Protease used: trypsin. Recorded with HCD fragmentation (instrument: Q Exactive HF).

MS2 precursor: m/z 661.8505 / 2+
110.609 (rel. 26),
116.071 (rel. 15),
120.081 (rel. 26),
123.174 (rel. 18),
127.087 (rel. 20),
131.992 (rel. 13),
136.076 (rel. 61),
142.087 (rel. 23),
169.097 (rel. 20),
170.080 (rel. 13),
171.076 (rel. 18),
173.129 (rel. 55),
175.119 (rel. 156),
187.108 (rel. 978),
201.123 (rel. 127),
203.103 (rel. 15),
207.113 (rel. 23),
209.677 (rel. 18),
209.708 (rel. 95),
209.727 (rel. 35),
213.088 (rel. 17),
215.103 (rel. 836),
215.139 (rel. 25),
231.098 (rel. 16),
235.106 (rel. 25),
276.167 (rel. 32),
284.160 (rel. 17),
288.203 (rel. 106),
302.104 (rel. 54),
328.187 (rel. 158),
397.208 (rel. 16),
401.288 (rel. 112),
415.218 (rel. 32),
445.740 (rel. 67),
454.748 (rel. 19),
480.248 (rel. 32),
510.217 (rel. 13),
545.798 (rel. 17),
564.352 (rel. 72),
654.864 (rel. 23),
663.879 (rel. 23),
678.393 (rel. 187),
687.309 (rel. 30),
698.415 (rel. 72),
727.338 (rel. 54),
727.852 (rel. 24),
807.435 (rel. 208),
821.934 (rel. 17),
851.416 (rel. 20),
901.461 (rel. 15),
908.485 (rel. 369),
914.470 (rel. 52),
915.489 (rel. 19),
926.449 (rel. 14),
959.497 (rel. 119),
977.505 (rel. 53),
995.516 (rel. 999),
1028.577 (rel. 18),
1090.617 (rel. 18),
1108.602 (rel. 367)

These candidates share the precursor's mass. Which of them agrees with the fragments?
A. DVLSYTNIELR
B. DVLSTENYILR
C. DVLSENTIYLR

Best fit: B
b and y ions matched: 9 for A, 13 for B and 10 for C.

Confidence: 0.99
Fragment ions:
995.516  y8
187.108  a2
215.103  b2
908.485  y7
1108.602  y9
807.435  y6
678.393  y5
328.187  b3
175.119  y1
201.123  internal LS
401.288  y3
288.203  y2
564.352  y4
445.740  y7-H2O(2+)
136.076  imm Y
173.129  internal LS-CO
977.505  y8-H2O
415.218  b4
454.748  y7(2+)
213.088  internal TE-H2O
545.798  y9-H2O(2+)
397.208  b4-H2O
231.098  internal TE
203.103  internal TE-CO